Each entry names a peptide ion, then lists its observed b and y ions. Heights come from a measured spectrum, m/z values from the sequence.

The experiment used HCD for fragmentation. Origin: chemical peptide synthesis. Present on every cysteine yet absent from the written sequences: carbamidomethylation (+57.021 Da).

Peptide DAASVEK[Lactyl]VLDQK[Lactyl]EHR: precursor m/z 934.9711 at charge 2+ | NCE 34
175.1190	367	y1
187.0713	325	b2
258.1085	303	b3
312.1779	314	y2
345.1405	265	b4
441.2205	119	y3
444.2089	74	b5
548.7909	26	y8(2+)
573.2515	83	b6
641.3365	182	y4
648.8489	81	y9(2+)
713.3702	51	y10(2+)
762.9045	34	y11(2+)
769.3951	477	y5
773.3676	121	b7
779.3857	28	b13(2+)
806.4205	75	y12(2+)
841.9390	48	y13(2+)
872.4360	75	b8
884.4221	579	y6
997.5061	999	y7
1096.5746	784	y8
1296.6907	462	y9
1425.7333	667	y10
1524.8016	128	y11
1611.8336	76	y12

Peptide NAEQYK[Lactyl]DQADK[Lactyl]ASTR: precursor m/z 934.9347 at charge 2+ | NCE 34
175.1190	265	y1
186.0873	411	b2
276.1666	76	y2
315.1299	360	b3
363.1987	304	y3
434.2358	238	y4
443.1885	184	b4
606.2518	119	b5
634.3519	492	y5
718.3204	31	b11(2+)
749.3788	380	y6
806.3679	50	b6
820.4159	424	y7
948.4745	481	y8
1063.5015	999	y9
1263.6176	793	y10
1426.6809	650	y11
1554.7394	186	y12
1683.7820	40	y13

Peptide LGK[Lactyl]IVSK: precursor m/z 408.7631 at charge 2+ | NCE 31
147.1128	999	y1
171.1128	119	b2
234.1448	213	y2
323.7103	45	y5(2+)
333.2133	145	y3
352.2211	21	y6(2+)
371.2289	293	b3
446.2973	173	y4
484.3130	35	b4
583.3813	8	b5
646.4134	159	y5
670.4134	2	b6
703.4349	691	y6

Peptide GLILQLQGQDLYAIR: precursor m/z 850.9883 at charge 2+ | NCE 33
171.1128	216	b2
175.1190	602	y1
284.1969	789	b3
288.2030	94	y2
359.2401	191	y3
397.2809	182	b4
522.3035	204	y4
525.3395	119	b5
635.3875	410	y5
638.4236	45	b6
709.3936	33	y12(2+)
750.4145	191	y6
878.4730	108	y7
935.4945	926	y8
1063.5531	816	y9
1176.6372	999	y10
1304.6957	515	y11
1417.7798	366	y12

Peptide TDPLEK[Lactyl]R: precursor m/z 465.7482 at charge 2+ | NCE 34
175.1190	267	y1
217.0819	185	b2
309.1845	13	y4(2+)
314.1347	15	b3
357.7109	830	y5(2+)
375.2350	327	y2
415.2243	14	y6(2+)
427.2187	8	b4
504.2776	623	y3
617.3617	791	y4
714.4145	999	y5
829.4414	19	y6

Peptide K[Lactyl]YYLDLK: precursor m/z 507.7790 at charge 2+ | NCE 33
147.1128	999	y1
260.1969	703	y2
364.1867	267	b2
375.2238	292	y3
378.1841	93	b5(2+)
488.3079	207	y4
527.2500	250	b3
651.3712	425	y5
814.4345	210	y6
868.4451	67	b6

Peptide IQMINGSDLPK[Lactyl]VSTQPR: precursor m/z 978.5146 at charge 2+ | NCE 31
175.1190	140	y1
242.1499	999	b2
272.1717	203	y2
373.1904	567	b3
400.2303	37	y3
486.2745	70	b4
492.7773	109	y8(2+)
501.2780	77	y4
549.3193	2	y9(2+)
588.3100	416	y5
600.3174	46	b5
635.3290	11	b11(2+)
657.3389	54	b6
687.3784	90	y6
859.3978	36	b8
887.4945	53	y7
972.4819	17	b9
984.5472	797	y8
1069.5347	10	b10
1097.6313	265	y9
1212.6583	108	y10
1299.6903	51	y11
1356.7118	171	y12
1455.7512	12	b13
1470.7546	318	y13
1583.8387	124	y14
1714.8793	87	y15

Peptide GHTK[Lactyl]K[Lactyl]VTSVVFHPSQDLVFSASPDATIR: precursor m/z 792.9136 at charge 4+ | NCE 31
175.1190	214	y1
195.0876	290	b2
288.2030	67	y2
296.1353	118	b3
336.6874	325	y6(2+)
348.6874	54	b5(2+)
380.2034	110	y7(2+)
389.2507	20	y3
398.2216	64	b6(2+)
448.7455	7	b7(2+)
460.2878	307	y4
492.2614	64	b8(2+)
496.2514	65	b4
575.3148	36	y5
614.3111	14	y17(3+)
631.6549	64	b16(3+)
663.3339	7	y18(3+)
664.8641	86	b11(2+)
669.3495	59	b17(3+)
672.3675	999	y6
696.3568	201	y19(3+)
696.3619	201	y13(2+)
696.3675	201	b5
733.3936	118	b12(2+)
758.3902	60	y21(3+)
759.3995	661	y7
760.3912	269	y14(2+)
795.4359	86	b6
825.4359	37	b14(2+)
830.4366	468	y8
889.4652	72	b15(2+)
917.4687	310	y9
927.4678	41	b25(3+)
946.9787	553	b16(2+)
958.5063	18	y25(3+)
983.5156	115	b8
994.4973	172	y18(2+)
1003.5207	397	b17(2+)
1053.0549	582	b18(2+)
1064.5371	383	y10
1082.5841	52	b9
1093.5657	52	y20(2+)
1126.5891	30	b19(2+)
1137.0817	44	y21(2+)
1163.6055	43	y11
1187.6055	8	y22(2+)
1328.7208	167	b11
1465.7798	47	b12

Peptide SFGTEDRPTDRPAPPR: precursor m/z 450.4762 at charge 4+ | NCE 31
175.1190	85	y1
185.1159	4	y3(2+)
235.1077	62	b2
269.1608	14	y5(2+)
292.1292	6	b3
336.1858	3	y9(3+)
347.2114	77	y6(2+)
369.2245	21	y3
388.2195	91	y10(3+)
393.1768	1	b4
397.1774	5	b7(2+)
404.7249	1	y7(2+)
426.5618	69	y11(3+)
455.2487	3	y8(2+)
469.5760	17	y12(3+)
503.2586	59	y13(3+)
503.7751	32	y9(2+)
522.2657	999	y14(3+)
537.3143	46	y5
571.2885	89	y15(3+)
581.8256	3	y10(2+)
680.3180	1	b12(2+)
693.4155	1	y6
754.3842	2	y13(2+)